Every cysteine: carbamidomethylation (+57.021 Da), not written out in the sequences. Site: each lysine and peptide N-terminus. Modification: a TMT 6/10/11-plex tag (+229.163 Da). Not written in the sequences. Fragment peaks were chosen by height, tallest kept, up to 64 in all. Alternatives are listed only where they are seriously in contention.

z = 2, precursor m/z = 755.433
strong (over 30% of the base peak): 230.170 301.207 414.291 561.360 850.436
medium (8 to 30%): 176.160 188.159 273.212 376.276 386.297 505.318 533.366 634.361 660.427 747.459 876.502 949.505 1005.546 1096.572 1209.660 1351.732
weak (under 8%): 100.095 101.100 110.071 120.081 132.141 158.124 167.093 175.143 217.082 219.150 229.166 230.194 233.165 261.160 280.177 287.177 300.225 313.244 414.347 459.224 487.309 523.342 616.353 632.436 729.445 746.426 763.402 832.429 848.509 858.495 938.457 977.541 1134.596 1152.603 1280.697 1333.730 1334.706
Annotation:
immonium F 120.081
int. SE 217.082
intact tag 230.170
int. LF-CO 233.165
int. LF 261.160
a1 273.212
b1 301.207
y1 376.276
a2 386.297
b2 414.291
y2-H2O 487.309
y2 505.318
a3 533.366
b3 561.360
y3-H2O 616.353
a4 632.436
y3 634.361
b4 660.427
b5-H2O 729.445
precursor-H2O^2 746.426
b5 747.459
y4 763.402
y5-H2O 832.429
a6 848.509
y5 850.436
b6-H2O 858.495
b6 876.502
y6 949.505
b7 1005.546
y7 1096.572
b8 1134.596
y8 1209.660
Candidate peptides:
1. ALFVSEEEK (confidence 0.99)
Cleavages seen: 8 of 8
From protein: Complement factor B (CFB, P00751)
Protein's organism: Homo sapiens
Precursor neutral mass: 1508.851 Da

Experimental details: Derived from Homo sapiens. Experimental condition: material: secretome (cell culture supernatant). Proteins were cut into peptides with trypsin. Measured on Q Exactive.